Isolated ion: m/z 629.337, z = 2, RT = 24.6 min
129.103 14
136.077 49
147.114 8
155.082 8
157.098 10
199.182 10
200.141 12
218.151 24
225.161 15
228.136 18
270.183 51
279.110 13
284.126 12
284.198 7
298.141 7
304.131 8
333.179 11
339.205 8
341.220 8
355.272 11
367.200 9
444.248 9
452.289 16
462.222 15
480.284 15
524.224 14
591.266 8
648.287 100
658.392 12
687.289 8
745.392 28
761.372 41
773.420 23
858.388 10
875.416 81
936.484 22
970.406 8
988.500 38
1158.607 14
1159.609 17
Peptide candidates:
1) VGLLNIGEEDAK | 99%
Monoisotopic mass: 1256.6612 Da | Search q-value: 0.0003 | Protein: Phosphate acyltransferase (plsX, Q1PYH2) | Protein positions: 175-186 | Species: Kuenenia stuttgartiensis
Fragment annotation: 147.11: y1+, 218.15: y2+, 333.18: y3+, 462.22: y4+, 591.27: y5+, 648.29: y6+, 761.37: y7+, 875.42: y8+, 988.50: y9+, 1158.61: y11+, 157.10: b2+, 270.18: b3+, 200.14: y2-H2O+, 858.39: y8-NH3+, 480.28: b5-NH3+, 129.10: a2+, 228.14: int. LN, 284.20: int. GLL, 341.22: int. LLN, 1159.61: y11+ M+1

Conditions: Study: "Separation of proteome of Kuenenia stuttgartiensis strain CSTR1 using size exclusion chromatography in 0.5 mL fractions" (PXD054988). The sample originates from Candidatus Kuenenia stuttgartensis. Digestion of the proteins employed trypsin. The instrument was Orbitrap Fusion, and the fragmentation method was HCD.